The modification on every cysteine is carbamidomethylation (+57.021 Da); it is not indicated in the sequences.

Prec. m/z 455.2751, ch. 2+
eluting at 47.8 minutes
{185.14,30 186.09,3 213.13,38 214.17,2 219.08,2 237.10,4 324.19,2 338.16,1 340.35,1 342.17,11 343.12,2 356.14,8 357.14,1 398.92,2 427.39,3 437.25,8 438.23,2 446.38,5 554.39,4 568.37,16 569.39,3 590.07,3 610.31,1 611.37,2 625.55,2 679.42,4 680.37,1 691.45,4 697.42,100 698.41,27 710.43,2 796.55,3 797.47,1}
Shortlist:
1. LVELVHSL: 0.99
Molecular formula: C42H72N10O12; Precursor error: +2.8 ppm; Share of listed intensity explained: 88%; Backbone bonds with an ion: 5 of 7; Observed mass: 908.536 Da; Order taken from the database: L4-V5, S7-L8
Peak identities: a2 at 185.14, b2 at 213.13, y2 at 219.08, b3-H2O at 324.19, b3 at 342.17, y3 at 356.14, y3 13C at 357.14, a4 at 427.39, precursor-H2O++ at 446.38, b5 at 554.39, y5 at 568.37, y5 13C at 569.39, y6-H2O at 679.42, y6-H2O 13C at 680.37, b6 at 691.45, y6 at 697.42, y6 13C at 698.41, y7 at 796.55, y7 13C at 797.47

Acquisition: The sample is from Cutibacterium granulosum DSM 20700. Peptides were generated by digestion with trypsin. The peptide ions were fragmented by CID; the mass spectrometer was Orbitrap Fusion Lumos. Fragment m/z values are accurate only to about 0.5.